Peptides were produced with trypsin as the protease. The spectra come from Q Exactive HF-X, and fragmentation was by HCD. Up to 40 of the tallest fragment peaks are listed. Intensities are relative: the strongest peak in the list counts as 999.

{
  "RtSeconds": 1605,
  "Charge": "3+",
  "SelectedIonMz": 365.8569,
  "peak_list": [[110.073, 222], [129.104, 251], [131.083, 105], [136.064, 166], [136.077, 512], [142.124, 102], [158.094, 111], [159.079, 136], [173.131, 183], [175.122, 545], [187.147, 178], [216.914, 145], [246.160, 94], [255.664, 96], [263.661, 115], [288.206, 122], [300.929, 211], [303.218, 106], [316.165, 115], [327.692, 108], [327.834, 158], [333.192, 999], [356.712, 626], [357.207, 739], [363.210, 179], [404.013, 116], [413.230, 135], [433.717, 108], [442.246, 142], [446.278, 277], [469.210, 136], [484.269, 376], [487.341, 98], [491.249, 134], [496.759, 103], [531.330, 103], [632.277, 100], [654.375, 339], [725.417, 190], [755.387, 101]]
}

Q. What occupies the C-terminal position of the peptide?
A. Arginine, i.e. R.

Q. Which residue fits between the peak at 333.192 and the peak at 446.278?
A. Observed difference: 113.086. Matching residue: leucine or isoleucine (L/I). Residue mass: 113.084.

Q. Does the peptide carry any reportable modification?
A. None to report.

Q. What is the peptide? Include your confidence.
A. EKNDYISAR
Probability correct: 0.95

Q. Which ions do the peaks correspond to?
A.
333.19	y3
175.12	y1
136.08	immonium Y
446.28	y4
469.21	b4-H2O
316.17	y3-NH3
158.09	y1-NH3
632.28	b5-H2O
246.16	y2